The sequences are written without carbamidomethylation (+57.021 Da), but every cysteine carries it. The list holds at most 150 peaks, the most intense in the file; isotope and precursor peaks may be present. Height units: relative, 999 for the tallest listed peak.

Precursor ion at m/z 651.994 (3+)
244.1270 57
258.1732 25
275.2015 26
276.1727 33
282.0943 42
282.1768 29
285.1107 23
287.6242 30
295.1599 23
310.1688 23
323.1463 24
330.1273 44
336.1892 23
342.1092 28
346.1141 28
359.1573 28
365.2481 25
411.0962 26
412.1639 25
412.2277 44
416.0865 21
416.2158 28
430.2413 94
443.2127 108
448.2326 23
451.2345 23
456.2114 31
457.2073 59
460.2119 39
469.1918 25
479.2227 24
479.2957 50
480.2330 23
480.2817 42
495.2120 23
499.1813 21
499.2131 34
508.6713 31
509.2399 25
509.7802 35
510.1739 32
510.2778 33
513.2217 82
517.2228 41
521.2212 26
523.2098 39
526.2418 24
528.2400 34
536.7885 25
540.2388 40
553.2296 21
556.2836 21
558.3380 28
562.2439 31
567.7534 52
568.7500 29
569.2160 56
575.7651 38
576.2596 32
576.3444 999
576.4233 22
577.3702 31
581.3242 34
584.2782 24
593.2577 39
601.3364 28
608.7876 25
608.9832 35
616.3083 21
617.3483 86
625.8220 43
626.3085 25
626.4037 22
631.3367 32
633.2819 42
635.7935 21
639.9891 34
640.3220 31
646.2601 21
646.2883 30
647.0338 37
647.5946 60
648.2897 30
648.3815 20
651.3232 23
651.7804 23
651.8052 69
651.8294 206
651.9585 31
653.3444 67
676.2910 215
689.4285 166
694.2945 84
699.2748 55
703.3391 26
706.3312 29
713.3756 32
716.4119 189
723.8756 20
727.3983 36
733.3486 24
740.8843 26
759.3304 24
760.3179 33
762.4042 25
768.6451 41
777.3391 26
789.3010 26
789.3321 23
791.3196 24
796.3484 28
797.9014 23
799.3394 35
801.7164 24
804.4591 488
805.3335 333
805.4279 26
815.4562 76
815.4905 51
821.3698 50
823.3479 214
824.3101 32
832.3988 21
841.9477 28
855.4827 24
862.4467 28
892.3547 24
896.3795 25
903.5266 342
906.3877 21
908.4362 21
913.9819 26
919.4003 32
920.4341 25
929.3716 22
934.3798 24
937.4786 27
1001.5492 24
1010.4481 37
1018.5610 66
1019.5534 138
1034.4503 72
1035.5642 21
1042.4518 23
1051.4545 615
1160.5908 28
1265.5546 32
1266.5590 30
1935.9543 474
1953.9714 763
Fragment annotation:
479.30	y4
576.34	y5
689.43	y6
804.46	y7
903.53	y8
1018.56	y9
509.78	y9(2+)
740.88	y13(2+)
862.45	y15(2+)
608.98	y16(3+)
694.29	b6
823.35	b7
1051.45	b9
575.77	b10(2+)
1265.55	b11
633.28	b11(2+)
456.21	b4-H2O
676.29	b6-H2O
805.33	b7-H2O
919.40	b8-NH3
517.22	b9-H2O(2+)
1953.97	p
244.13	int DK
330.13	int DVD
430.24	int PGFK
443.21	int LDVD
521.22	int YELD
510.28	y9(2+) 13C
1266.56	b11 13C
Matches: {"ETDKGYELDVDLPGFKK": "very strong, 99%"}
PTMs: none
Elemental formula: C88H136N20O30
Calculated monoisotopic mass: 1952.9731 Da
Bonds covered: 11 of 16
Neutral mass: 1952.960 Da

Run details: Protein cleavage by trypsin.